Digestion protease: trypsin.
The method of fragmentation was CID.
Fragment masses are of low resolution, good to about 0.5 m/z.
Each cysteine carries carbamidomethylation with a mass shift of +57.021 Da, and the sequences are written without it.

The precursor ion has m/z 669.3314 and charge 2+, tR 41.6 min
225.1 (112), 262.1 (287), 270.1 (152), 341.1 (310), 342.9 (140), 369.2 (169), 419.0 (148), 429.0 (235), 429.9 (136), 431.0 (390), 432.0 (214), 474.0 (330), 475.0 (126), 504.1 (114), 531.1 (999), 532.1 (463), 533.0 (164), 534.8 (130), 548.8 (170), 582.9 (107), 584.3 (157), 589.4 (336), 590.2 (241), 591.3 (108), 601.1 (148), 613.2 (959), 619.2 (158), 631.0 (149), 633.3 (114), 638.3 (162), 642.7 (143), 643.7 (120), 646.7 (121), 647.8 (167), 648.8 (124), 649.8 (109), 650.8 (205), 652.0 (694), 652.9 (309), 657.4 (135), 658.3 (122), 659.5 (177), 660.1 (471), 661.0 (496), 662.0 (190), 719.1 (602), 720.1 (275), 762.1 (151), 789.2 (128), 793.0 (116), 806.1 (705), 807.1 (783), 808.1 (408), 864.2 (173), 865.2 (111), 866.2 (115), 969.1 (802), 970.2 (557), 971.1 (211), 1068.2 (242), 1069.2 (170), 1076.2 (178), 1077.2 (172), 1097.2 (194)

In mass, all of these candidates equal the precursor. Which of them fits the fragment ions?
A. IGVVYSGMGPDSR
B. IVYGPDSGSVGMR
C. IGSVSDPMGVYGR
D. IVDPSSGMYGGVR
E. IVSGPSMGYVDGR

IGVVYSGMGPDSR, option A.

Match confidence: 0.99
Peak assignments: y2 (262.1) | b3 (270.1) | a4 (341.1) | b4 (369.2) | y4 (474.0) | y4+i (475.0) | a5 (504.1) | y5 (531.1) | y10^2 (534.8) | y11^2 (584.3) | b6-H2O (601.1) | y12^2 (613.2) | b6 (619.2) | prec-H2O^2 (660.1) | prec-NH3^2 (661.0) | y7 (719.1) | y7+i (720.1) | b8-H2O or y8-NH3 (789.2) | y8 (806.1) | b8 (807.1) | b8+i (808.1) | b9 (864.2) | b9+i (865.2) | y9 (969.1) | y9+i (970.2) | y10 (1068.2) | y10+i (1069.2) | b11 (1076.2)